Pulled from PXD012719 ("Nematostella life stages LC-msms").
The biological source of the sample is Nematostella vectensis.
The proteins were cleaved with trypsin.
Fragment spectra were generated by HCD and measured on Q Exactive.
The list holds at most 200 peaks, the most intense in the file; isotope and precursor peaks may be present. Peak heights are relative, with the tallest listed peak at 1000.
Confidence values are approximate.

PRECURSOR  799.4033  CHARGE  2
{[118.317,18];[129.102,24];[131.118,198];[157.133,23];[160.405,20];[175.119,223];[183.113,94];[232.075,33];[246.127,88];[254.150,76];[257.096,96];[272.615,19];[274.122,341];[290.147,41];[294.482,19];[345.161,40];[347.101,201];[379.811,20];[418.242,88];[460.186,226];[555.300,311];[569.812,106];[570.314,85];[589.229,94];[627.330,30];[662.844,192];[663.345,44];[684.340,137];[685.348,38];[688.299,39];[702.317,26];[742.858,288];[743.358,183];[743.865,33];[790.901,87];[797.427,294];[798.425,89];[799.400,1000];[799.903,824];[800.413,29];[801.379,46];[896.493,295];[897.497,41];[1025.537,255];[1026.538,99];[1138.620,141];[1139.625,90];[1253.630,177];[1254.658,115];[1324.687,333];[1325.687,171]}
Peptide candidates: {"IC[+57.0215]ADLEVLEHKDR": "confident, 99%"}
Mods: carbamidomethylation on C2; Formula: C67H112N20O23S; Theoretical neutral mass: 1596.7930 Da; Backbone bonds with an ion: 12 of 12; Source protein: Propionyl-CoA carboxylase beta chain, mitochondrial (NEMVEDRAFT_v1g188859, A7SED5); Taxon: Nematostella vectensis; Order taken from the database: none
Labelled peaks: parent++ 799.40, parent++ iso1 799.90, b2+ 274.12, y11+ 1324.69, y4+ 555.30, y7+ 896.49, y6+ 797.43, y12++ 742.86, y8+ 1025.54, b4+ 460.19, y1+ 175.12, C[+57.0215]AD internal 347.10, y11++ 662.84, y12++ iso1 743.36, y11+ iso1 1325.69, y9+ 1138.62, y5+ 684.34, y9++ 569.81, y8+ iso1 1026.54, y9+ iso1 1139.63, y6+ iso1 798.43, y3+ 418.24, a2+ 246.13, y9++ iso1 570.31, b7+ 801.38, y11++ iso1 663.35, y7+ iso1 897.50, y2+ 290.15, b3+ 345.16, y5+ iso1 685.35, C[+57.0215]A internal 232.08, y12++ iso2 743.87, y10++ 627.33, b6+ 702.32